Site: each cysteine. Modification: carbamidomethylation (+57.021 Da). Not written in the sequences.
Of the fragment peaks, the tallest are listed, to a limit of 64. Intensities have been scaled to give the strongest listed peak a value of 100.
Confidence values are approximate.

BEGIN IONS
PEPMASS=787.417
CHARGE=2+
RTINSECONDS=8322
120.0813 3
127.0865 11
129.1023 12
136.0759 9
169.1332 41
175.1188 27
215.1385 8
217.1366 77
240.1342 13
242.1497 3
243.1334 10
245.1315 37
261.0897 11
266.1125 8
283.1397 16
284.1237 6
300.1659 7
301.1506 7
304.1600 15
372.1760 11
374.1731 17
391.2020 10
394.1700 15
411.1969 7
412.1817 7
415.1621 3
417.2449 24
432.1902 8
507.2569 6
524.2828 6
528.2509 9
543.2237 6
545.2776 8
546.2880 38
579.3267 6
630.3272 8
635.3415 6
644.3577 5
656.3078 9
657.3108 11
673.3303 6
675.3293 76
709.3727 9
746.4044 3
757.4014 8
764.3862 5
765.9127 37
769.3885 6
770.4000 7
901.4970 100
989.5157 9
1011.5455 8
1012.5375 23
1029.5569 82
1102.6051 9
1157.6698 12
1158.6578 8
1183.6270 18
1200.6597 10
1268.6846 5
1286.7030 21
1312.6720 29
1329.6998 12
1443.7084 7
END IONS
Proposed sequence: [+43.0058]-IMEKQLLEELER
Conf.: 60%
Competing matches: IMEK[+43.0058]QLLEELER, probability 35%
Assignments (top candidate): y(1) 175.1188 | y(2) 304.1600 | y(3) 417.2449 | y(4) 546.2880 | y(5) 675.3293 | y(7) 901.4970 | y(8) 1029.5569 | y(9) 1157.6698 | y(9)^2 579.3267 | y(10) 1286.7030 | y(11)^2 709.3727 | b(4) 545.2776 | b(5) 673.3303 | y(5)-H2O 657.3108 | y(6)-H2O 770.4000 | y(8)-H2O 1011.5455 | y(8)-NH3 1012.5375 | y(10)-H2O 1268.6846 | y(10)-NH3^2 635.3415 | b(4)-NH3 528.2509 | b(5)-NH3 656.3078 | b(6)-NH3 769.3885 | a(1) 129.1023 | int LE-CO 215.1385 | int QL 242.1497 | int LE 243.1334 | int ME 261.0897 | int LEE 372.1760

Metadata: The material is from Homo sapiens. The sample: strain: LoVo. Enzymatic digestion was performed using trypsin. The fragments were produced by HCD.